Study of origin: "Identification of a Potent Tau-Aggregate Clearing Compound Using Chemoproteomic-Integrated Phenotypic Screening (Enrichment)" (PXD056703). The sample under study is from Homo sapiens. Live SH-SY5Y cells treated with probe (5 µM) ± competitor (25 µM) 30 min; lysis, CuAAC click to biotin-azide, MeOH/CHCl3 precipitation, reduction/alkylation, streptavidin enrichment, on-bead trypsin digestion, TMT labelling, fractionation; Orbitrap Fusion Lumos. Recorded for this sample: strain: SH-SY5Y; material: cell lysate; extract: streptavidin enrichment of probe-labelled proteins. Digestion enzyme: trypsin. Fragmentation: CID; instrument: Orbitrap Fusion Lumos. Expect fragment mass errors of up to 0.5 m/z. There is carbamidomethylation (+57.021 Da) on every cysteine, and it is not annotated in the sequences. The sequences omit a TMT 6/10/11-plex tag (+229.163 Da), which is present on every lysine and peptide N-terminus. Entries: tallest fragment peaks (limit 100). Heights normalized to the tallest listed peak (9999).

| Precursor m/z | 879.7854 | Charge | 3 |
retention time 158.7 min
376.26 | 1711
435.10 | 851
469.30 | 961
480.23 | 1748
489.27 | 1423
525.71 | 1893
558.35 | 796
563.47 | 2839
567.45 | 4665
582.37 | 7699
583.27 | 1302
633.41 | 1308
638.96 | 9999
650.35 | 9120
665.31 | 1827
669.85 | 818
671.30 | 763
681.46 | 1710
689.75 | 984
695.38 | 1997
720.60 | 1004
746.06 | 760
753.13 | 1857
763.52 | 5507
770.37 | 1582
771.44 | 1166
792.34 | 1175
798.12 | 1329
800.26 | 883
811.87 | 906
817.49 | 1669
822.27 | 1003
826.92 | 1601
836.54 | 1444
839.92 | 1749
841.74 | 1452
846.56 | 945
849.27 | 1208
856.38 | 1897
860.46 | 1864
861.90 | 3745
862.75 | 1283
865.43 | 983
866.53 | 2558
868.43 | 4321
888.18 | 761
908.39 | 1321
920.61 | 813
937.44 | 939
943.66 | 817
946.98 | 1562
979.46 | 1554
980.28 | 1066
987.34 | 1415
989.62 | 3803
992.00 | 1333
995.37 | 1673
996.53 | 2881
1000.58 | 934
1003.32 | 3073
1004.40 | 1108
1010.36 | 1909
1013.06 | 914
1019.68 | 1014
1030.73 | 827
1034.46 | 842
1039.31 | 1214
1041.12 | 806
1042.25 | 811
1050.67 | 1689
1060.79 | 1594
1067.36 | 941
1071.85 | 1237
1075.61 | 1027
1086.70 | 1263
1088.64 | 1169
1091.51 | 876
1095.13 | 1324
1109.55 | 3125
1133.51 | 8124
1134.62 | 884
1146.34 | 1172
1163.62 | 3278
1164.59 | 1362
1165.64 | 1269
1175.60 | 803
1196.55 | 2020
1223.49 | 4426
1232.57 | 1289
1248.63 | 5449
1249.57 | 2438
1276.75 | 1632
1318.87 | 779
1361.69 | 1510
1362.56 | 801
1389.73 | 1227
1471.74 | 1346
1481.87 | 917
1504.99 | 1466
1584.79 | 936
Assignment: ATDYPCLLILDPQNEFETLR (confidence 99%)
Monoisotopic mass: 2636.3359 Da | Precursor error: -0.6 ppm | Explained intensity: 40% | Protein match: TBC1 domain family member 13 (TBC1D13, Q9NVG8) | Position in protein: 140-159 | Protein's organism: Homo sapiens
Ion assignments:
a3	489.27
y9-H2O++	558.35
y9++	567.45
b8++	582.37
b9++	638.96
y5	665.31
y11++	681.46
b10++	695.38
b11++	753.13
b13++	865.43
y7	908.39
b6	937.44
y16++	979.46
b15++	987.34
b7	1050.67
b16++	1060.79
y9	1133.51
y9 M+1	1134.62
b8	1163.62
b8 M+1	1164.59
b18++	1175.60
b19-H2O++	1223.49
y10	1248.63
y10 M+1	1249.57
b9	1276.75
y11	1361.69
y11 M+1	1362.56
b10	1389.73
b11	1504.99